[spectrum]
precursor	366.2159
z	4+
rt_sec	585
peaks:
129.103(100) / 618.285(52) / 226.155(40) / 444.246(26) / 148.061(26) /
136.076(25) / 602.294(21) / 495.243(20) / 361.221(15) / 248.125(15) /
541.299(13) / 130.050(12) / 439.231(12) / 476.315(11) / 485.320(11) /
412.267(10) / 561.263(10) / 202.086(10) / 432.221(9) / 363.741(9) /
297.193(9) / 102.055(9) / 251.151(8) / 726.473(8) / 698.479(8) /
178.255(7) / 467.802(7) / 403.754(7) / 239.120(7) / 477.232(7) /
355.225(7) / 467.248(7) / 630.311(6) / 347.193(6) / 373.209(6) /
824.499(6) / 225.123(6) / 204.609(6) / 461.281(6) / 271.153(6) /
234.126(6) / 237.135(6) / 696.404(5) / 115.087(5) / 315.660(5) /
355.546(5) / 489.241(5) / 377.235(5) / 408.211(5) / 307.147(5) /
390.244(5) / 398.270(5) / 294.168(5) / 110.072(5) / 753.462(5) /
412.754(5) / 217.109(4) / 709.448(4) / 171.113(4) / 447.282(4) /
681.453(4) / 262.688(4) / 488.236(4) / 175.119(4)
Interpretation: PKAKKEAPAPPKAE
Confidence in the match: 98%
PTMs: none | Formula: C66H112N18O19 | Calculated mass: 1460.8351 Da | Explained intensity: 23% | Cleavages seen: 7 of 13 | Protein's organism: Homo sapiens | Specificity: one end was not made by the enzyme | Order not fixed by the main ion series: P1-K2, K4-A7, P8-A9, K12-A13
Peaks accounted for:
m/z 226.155: b2
m/z 444.246: y4
m/z 148.061: y1
m/z 541.299: y5
m/z 130.050: y1-H2O
m/z 297.193: b3
m/z 102.055: Imm-E
m/z 347.193: y3
m/z 461.281: b9++
m/z 271.153: y5++
m/z 377.235: b7++
m/z 753.462: b7

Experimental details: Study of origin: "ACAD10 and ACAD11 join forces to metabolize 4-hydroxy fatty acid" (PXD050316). organism=Homo sapiens. Experimental condition: material: cell lysate affinity pull-down; extract: anti-HA pull-down. Digestion was done with Glu-C. Precursors were fragmented using HCD; instrument: Orbitrap Fusion Lumos.